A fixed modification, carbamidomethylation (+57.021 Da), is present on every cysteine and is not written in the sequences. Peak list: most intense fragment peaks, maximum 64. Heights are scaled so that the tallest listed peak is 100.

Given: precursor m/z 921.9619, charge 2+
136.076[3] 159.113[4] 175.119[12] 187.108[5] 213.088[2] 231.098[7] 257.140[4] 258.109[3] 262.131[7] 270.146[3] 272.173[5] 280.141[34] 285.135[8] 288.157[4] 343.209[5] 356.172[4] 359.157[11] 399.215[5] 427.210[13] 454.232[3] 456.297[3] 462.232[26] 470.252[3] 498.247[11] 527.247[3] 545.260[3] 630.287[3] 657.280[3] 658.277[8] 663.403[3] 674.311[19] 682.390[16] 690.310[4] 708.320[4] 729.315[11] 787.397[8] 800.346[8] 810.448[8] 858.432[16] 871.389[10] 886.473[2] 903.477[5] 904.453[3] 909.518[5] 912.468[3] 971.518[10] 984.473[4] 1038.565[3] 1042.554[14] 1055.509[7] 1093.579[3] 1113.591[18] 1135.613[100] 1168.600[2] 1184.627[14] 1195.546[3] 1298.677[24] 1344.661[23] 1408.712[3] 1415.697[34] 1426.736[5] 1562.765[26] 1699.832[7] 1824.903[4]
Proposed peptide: SVTEQYPEVQPELAPR
Confidence in the match: secure
Other contenders: none
PTMs: none
Elemental formula: C81H127N21O28
Calculated mass: 1841.9159 Da
Mass error: -3.6 ppm
Intensity explained: 37%
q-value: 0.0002
From protein: NADH-quinone oxidoreductase subunit I (ndhI, A0ABY3Z3F7)
Protein's organism: Streptomyces rimosus
Residues the ladder does not order: S1-V2, P11-E12
Peaks accounted for: [(175.119, "y1"), (272.173, "y2"), (343.209, "y3"), (456.297, "y4"), (682.390, "y6"), (810.448, "y7"), (909.518, "y8"), (1038.565, "y9"), (1135.613, "y10"), (1298.677, "y11"), (1426.736, "y12"), (187.108, "b2"), (288.157, "b3"), (545.260, "b5"), (708.320, "b6"), (270.146, "b3-H2O"), (527.247, "b5-H2O"), (690.310, "b6-H2O"), (159.113, "a2"), (359.157, "internal TEQ"), (454.232, "internal PEVQ"), (136.076, "Y immonium")]

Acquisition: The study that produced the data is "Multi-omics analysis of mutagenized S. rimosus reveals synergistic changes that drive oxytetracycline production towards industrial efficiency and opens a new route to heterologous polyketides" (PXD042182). organism=Streptomyces rimosus subsp. rimosus. The sample: material: cells. Digestion was done with trypsin. The measurements were made on Q Exactive HF. Charge deconvolution was applied to those fragments whose charge was readable.